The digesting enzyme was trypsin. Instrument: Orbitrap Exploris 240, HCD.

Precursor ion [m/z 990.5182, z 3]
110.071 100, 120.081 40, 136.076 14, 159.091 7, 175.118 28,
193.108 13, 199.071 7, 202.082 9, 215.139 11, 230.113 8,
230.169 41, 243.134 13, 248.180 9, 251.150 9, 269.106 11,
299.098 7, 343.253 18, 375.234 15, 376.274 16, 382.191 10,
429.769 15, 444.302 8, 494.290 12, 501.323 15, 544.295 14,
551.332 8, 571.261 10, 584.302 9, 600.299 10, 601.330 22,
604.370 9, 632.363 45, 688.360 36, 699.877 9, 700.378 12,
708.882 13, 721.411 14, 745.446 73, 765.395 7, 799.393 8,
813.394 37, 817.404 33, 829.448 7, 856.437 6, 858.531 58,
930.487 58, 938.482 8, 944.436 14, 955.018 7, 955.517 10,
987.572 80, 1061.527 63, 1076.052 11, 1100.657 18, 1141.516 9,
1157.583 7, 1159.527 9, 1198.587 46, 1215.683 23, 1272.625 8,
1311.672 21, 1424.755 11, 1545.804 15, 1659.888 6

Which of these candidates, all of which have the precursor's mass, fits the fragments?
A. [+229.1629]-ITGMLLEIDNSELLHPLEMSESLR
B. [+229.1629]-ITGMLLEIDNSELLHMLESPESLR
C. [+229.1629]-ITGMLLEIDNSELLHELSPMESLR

Pick B, [+229.1629]-ITGMLLEIDNSELLHMLESPESLR.

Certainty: 0.99
Peak labels: 110.071 imm. H; 987.572 b7; 745.446 b5; 1061.527 y9; 858.531 b6; 930.487 y8; 1198.587 y10; 632.363 b4; 230.169 intact tag; 688.360 y6; 817.404 y7; 175.118 y1; 1215.683 b9; 601.330 y5; 1311.672 y11; 343.253 b1; 1100.657 b8; 1545.804 b12; 375.234 y3; 501.323 b3; 243.134 int. LE; 215.139 int. LE-CO; 1424.755 y12; 269.106 int. HM; 955.517 b15++ isotope; 382.191 int. LHM; 604.370 a4; 584.302 y5-NH3; 251.150 int. LH; 202.082 int. NS; 444.302 b2; 799.393 y7-H2O; 955.018 b15++